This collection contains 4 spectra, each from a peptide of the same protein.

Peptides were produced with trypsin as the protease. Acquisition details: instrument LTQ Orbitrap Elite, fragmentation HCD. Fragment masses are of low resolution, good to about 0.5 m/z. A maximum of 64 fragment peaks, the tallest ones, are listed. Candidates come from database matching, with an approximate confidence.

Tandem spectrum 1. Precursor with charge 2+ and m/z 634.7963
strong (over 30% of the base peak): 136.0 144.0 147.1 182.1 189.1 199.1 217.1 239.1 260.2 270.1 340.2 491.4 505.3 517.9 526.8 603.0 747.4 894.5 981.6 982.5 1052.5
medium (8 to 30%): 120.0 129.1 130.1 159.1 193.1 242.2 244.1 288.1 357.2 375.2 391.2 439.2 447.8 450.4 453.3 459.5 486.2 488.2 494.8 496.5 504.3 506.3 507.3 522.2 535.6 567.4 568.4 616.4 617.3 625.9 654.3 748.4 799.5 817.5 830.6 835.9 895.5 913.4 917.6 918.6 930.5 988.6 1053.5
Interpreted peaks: 147.1 y(1) | 391.2 y(3) | 505.3 y(4) | 747.4 y(6) | 894.5 y(7) | 447.8 y(7)(2+) | 981.6 y(8) | 491.4 y(8)(2+) | 1052.5 y(9) | 526.8 y(9)(2+) | 217.1 b(2) | 288.1 b(3) | 375.2 b(4) | 522.2 b(5) | 129.1 y(1)-18 | 130.1 y(1)-17 | 242.2 y(2)-18 | 199.1 b(2)-18 | 270.1 b(3)-18 | 357.2 b(4)-18 | 189.1 a(2) | 260.2 a(3) or y(2) | 617.3 b(6)-18 or y(5)-17 | 625.9 prec-18(2+) | 506.3 y(4) iso1 | 748.4 y(6) iso1 | 895.5 y(7) iso1 | 982.5 y(8) iso1 | 1053.5 y(9) iso1
Interpretation: DTASM(ox)LENMLK
Confidence: 0.99

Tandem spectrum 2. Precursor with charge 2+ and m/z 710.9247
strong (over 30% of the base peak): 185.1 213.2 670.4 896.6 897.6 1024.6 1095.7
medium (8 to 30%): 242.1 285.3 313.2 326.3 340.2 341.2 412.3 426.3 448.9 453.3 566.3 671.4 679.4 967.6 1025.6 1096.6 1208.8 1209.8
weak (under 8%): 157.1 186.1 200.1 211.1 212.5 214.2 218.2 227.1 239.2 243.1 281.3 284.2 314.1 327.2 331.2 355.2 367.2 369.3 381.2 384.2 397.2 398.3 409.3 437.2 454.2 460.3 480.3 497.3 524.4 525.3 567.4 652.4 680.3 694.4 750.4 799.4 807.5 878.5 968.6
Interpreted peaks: 218.2 y(2) | 331.2 y(3) | 460.3 y(4) | 670.4 y(6) | 799.4 y(7) | 896.6 y(8) | 448.9 y(8)(2+) | 967.6 y(9) | 1024.6 y(10) | 1095.7 y(11) | 1208.8 y(12) | 213.2 b(2) | 326.3 b(3) | 397.2 b(4) | 525.3 b(6) | 200.1 y(2)-18 | 313.2 y(3)-18 | 652.4 y(6)-18 | 878.5 y(8)-18 | 185.1 a(2) | 369.3 a(4) | 426.3 a(5) | 497.3 a(6) | 671.4 y(6) iso1 | 897.6 y(8) iso1 | 968.6 y(9) iso1 | 1025.6 y(10) iso1 | 1096.6 y(11) iso1 | 1209.8 y(12) iso1
Interpretation: LVLAGAPEPLEIAK
Confidence: 0.99

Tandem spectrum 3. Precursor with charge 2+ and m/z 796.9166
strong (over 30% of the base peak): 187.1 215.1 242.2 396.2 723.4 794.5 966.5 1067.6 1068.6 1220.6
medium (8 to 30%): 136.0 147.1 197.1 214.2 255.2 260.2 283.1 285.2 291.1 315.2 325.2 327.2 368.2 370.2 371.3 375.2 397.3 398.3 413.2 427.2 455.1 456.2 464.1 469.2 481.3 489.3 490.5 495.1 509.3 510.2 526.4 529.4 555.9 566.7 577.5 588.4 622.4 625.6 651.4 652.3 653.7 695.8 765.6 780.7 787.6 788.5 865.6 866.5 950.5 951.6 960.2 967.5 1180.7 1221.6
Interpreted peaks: 147.1 y(1) | 260.2 y(2) | 375.2 y(3) | 489.3 y(4) | 652.3 y(5) | 723.4 y(6) | 794.5 y(7) | 865.6 y(8) | 966.5 y(9) | 1067.6 y(10) | 1180.7 y(11) | 242.2 b(3) | 413.2 b(5) | 526.4 b(6) | 396.2 b(5)-17 | 509.3 b(6)-17 | 214.2 a(3) | 136.0 Y immonium | 866.5 y(8) iso1 | 967.5 y(9) iso1 | 1068.6 y(10) iso1
Interpretation: GALGNITTAAAYNDLK
Confidence: 0.99

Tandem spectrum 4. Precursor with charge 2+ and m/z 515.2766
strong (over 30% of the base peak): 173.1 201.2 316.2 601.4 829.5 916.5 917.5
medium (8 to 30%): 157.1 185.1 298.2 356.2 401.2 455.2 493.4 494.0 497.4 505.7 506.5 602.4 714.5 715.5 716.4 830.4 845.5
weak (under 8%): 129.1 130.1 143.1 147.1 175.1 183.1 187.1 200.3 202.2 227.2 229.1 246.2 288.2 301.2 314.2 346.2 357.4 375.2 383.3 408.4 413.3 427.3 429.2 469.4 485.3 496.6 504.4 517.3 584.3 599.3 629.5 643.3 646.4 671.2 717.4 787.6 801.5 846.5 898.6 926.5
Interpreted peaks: 147.1 y(1) | 246.2 y(2) | 375.2 y(3) | 504.4 y(4) | 601.4 y(5) | 301.2 y(5)(2+) | 714.5 y(6) | 829.5 y(7) | 916.5 y(8) | 201.2 b(2) | 316.2 b(3) | 429.2 b(4) | 129.1 y(1)-18 | 584.3 y(5)-17 | 898.6 y(8)-18 | 183.1 b(2)-18 | 298.2 b(3)-18 | 173.1 a(2) | 288.2 a(3) | 506.5 prec-18(2+) | 602.4 y(5) iso1 | 715.5 y(6) iso1 | 830.4 y(7) iso1 | 917.5 y(8) iso1
Interpretation: ISDLPEEVK
Confidence: 0.99

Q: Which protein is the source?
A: Peptidase M16 domain protein (Ccel_2447, B8I611, Ruminiclostridium cellulolyticum).

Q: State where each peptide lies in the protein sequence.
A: GALGNITTAAAYNDLK (203-218), ISDLPEEVK (555-563), DTASMLENMLK (966-976), LVLAGAPEPLEIAK (1022-1035).

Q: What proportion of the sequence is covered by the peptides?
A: 50 of 1137 amino acid residues (4%).